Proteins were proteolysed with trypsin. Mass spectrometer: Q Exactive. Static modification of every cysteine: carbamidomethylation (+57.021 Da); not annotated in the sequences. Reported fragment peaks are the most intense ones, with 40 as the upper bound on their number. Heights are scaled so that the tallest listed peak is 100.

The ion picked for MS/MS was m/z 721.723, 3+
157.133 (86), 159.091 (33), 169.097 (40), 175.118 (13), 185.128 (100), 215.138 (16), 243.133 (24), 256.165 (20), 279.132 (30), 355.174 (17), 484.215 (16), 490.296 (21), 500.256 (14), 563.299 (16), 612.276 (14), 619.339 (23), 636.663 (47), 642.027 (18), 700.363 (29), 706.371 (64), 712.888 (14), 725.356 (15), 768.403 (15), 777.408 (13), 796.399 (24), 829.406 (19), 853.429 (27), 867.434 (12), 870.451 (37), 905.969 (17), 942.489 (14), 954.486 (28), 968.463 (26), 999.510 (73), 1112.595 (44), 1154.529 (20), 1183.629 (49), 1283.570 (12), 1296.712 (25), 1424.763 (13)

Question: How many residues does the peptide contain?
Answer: Residue count: 20.

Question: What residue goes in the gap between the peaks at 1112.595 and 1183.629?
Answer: Observed 71.034, residue mass 71.037, matched to alanine (A).

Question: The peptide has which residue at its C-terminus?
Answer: Lysine, written K.

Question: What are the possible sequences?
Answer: {"ALAPAWEQLALGLEHSETVK": "99%"}

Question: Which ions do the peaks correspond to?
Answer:
563.299  y5
700.363  y6
829.406  y7
942.489  y8
999.510  y9
500.256  y9^2
1112.595  y10
1183.629  y11
1296.712  y12
1424.763  y13
712.888  y13^2
777.408  y14^2
870.451  y15^2
905.969  y16^2
954.486  y17^2
636.663  y17^3
185.128  b2
256.165  b3
867.434  b8
768.403  y14-H2O^2
157.133  a2
169.097  internal AP
355.174  internal PAW
484.215  internal PAWE
612.276  internal PAWEQ
725.356  internal PAWEQL
159.091  immonium W
Probable second peptide in the scan: IEIESFYEGEDFSETLTR, 3+, precursor 722.34. Ions: y1 175.118, b2 243.133, y4 490.296, y5 619.339, y6 706.371, y8 968.463, y10 1154.529, y11 1283.570